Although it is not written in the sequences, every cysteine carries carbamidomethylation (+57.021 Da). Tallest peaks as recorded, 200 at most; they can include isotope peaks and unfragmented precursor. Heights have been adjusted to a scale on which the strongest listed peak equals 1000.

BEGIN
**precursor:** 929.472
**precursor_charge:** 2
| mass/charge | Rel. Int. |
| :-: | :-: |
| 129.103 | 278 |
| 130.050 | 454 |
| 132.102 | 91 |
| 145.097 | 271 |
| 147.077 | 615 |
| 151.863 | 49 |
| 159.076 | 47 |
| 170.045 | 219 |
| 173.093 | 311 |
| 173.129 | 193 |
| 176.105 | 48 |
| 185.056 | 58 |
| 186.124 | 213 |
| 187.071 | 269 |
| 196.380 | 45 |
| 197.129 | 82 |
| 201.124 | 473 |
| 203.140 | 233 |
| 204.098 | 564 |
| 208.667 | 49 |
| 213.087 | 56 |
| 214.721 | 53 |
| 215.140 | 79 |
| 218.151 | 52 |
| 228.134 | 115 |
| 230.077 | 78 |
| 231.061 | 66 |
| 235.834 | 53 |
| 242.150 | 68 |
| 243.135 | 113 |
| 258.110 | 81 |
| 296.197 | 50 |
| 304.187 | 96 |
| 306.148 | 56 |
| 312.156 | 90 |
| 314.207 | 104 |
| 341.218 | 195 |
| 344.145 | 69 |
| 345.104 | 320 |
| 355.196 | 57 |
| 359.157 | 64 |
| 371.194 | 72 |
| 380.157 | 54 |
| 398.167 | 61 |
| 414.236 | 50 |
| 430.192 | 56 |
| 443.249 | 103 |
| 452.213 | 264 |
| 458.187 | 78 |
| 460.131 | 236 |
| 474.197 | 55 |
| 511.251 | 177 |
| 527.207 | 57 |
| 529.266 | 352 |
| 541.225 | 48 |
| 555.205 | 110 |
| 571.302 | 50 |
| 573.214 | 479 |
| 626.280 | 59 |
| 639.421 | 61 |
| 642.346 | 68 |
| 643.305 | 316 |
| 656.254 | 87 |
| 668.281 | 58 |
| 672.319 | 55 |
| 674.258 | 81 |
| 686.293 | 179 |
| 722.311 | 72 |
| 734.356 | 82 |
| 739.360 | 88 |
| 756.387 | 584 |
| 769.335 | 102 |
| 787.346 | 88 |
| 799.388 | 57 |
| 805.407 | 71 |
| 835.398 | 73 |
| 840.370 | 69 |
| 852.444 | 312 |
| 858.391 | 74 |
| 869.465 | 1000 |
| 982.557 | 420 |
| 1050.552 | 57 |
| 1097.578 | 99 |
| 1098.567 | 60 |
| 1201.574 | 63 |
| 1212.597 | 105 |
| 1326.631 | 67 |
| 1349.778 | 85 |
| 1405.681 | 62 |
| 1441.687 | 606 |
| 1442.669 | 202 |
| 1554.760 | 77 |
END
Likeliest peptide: DDGKLNLILDDGGDLTAL
ID confidence: 99%
Also possible: nothing close
Modifications: none
Formula: C79H132N20O31
Theoretical neutral mass: 1856.9367 Da
Bonds covered: 13 of 17
Cleavage: one end was not made by the enzyme
Residues the ladder does not order: G3-L5
Matched peaks: 132.10 y1, 203.14 y2, 230.08 DGG internal, 231.06 b2, 304.19 y3, 341.22 LNL internal, 344.15 LDD internal, 345.10 DDGG internal, 398.17 b4-H2O, 414.24 DGKL internal, 511.25 b5-H2O, 529.27 b5, 571.30 y6-H2O, 626.28 b6-NH3, 643.31 b6, 739.36 b7-NH3, 756.39 b7, 852.44 b8-NH3, 858.39 y9-H2O, 869.47 b8, 982.56 b9, 1097.58 b10, 1212.60 b11, 1326.63 b13, 1441.69 b14, 1554.76 b15

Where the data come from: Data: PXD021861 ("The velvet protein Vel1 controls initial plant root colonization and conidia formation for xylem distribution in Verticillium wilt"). The biological material was derived from Verticillium dahliae JR2. Recorded for this sample: strain: JR2; material: mycelium; medium: potato dextrose medium; time: 72 h growth; extract: GFP-Trap affinity pull-down. Peptides were generated by digestion with trypsin. Mass spectrometer: Q Exactive HF. Multiply charged fragments may be listed at their singly charged m/z, since the data were charge-deconvoluted.